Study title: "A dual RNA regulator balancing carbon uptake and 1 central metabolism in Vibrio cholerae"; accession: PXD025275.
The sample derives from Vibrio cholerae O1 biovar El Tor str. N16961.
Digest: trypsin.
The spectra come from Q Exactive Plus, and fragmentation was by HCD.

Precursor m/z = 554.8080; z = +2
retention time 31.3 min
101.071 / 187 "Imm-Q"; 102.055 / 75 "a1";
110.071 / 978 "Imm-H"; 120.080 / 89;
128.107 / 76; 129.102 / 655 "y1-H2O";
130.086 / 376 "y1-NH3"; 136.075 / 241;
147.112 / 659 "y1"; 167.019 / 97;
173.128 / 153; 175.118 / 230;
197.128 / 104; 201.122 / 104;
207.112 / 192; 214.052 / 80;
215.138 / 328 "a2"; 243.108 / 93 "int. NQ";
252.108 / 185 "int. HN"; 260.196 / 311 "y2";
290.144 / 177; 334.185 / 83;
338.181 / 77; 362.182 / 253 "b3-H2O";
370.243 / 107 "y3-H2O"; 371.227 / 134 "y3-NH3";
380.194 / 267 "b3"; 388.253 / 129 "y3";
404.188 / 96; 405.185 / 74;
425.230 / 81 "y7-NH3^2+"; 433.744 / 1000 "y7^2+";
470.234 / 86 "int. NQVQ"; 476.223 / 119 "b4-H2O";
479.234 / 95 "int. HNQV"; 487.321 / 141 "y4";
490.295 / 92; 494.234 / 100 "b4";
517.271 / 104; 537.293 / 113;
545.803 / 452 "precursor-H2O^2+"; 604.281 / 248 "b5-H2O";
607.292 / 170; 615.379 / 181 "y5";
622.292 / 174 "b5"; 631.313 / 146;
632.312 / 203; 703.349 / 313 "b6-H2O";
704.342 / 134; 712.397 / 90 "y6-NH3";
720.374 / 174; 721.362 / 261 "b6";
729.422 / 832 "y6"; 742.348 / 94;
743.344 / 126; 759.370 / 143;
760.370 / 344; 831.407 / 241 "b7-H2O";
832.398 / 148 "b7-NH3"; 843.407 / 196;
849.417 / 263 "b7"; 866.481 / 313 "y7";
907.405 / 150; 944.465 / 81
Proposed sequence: ELHNQVQIK - very high, 99%
Mods: none; Theoretical neutral mass: 1107.6037 Da; Mass error: -2.0 ppm; Bond coverage: 7 of 8; Organism: Vibrio cholerae; Precursor neutral mass: 1107.601 Da; Order not fixed by the main ion series: E1-L2